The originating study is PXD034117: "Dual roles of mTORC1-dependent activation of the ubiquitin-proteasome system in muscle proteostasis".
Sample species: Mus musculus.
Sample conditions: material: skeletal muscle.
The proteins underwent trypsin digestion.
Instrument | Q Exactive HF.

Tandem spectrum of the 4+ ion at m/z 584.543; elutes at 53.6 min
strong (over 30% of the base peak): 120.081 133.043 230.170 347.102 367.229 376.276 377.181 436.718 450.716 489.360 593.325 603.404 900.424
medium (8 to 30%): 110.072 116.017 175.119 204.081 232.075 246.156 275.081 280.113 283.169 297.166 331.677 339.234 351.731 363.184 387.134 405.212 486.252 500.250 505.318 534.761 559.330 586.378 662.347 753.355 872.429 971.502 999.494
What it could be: {"(tmt)-HPEC(cam)FVC(cam)ADC(cam)NLNLK(tmt)": 0.99}
PTMs: a TMT 6/10/11-plex tag on the N-terminus, carbamidomethylation on C4, carbamidomethylation on C7, carbamidomethylation on C10 and a TMT 6/10/11-plex tag on K15 | Molecular formula: C94[13C]8H161N25[15N]2O29S3 | Calculated monoisotopic mass: 2334.1325 Da | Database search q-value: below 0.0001 | Taxon: Mus musculus | Observed mass: 2334.143 Da | Order not shown by the fragments: P2-E3, C7-L12
Peak assignments:
y1 376.276
b1 367.229
tag ion 230.170
b4(2+) 377.181
imm. C(cam) 133.043
y3 603.404
b5(2+) 450.716
y2 489.360
imm. F 120.081
C(cam)AD internal 347.102
b3 593.325
b5 900.424
b4 753.355
b6 999.494
b3(2+) 297.166
b6(2+) 500.250
y3-NH3 586.378
a1 339.234
C(cam)A internal 232.075
a5 872.429
PEC(cam) internal 387.134
C(cam)A-CO internal 204.081
C(cam)N internal 275.081
imm. H 110.072
a6 971.502